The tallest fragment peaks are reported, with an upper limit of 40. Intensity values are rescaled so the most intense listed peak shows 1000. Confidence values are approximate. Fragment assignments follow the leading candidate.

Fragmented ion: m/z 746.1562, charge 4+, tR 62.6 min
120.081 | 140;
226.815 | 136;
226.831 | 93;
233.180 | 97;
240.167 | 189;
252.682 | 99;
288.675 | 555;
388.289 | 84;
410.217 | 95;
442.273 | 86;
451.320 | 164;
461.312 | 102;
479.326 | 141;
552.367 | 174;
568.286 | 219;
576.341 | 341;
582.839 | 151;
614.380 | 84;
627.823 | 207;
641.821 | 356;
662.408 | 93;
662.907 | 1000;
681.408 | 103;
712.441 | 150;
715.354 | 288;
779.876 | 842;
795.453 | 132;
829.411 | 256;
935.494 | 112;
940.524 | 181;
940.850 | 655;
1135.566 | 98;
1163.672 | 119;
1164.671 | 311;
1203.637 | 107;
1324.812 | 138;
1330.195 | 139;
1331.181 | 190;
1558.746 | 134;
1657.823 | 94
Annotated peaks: {"451.320": "y1 +K[+304.2071]", "552.367": "y2 +T", "681.408": "y3 +E", "795.453": "y4 +N", "614.380": "y5 2+ +K[+304.2071]", "1324.812": "y6 +P", "662.907": "y6 2+", "442.273": "y6 3+", "712.441": "y7 2+ +V", "1203.637": "y17 2+", "461.312": "b1 +[+304.2071]-R", "576.341": "b2 +N[+0.9840]", "288.675": "b2 2+", "410.217": "b5 2+ +GGE", "1135.566": "b9", "568.286": "b9 2+", "641.821": "b10 2+ +F", "715.354": "b11 2+ +F", "1558.746": "b12 +E", "779.876": "b12 2+", "1657.823": "b13 +V", "829.411": "b13 2+", "120.081": "immonium F"}
Top hit: [+304.2071]-RN[+0.9840]GGEATSGFFEVPK[+304.2071]NETK[+304.2071]
Confidence in the match: very high
Next best: n/a
Calculated mass: 2980.6076 Da
Cleavages seen: 13 of 18

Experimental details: For digestion, trypsin was used. Spectra from Orbitrap Fusion Lumos.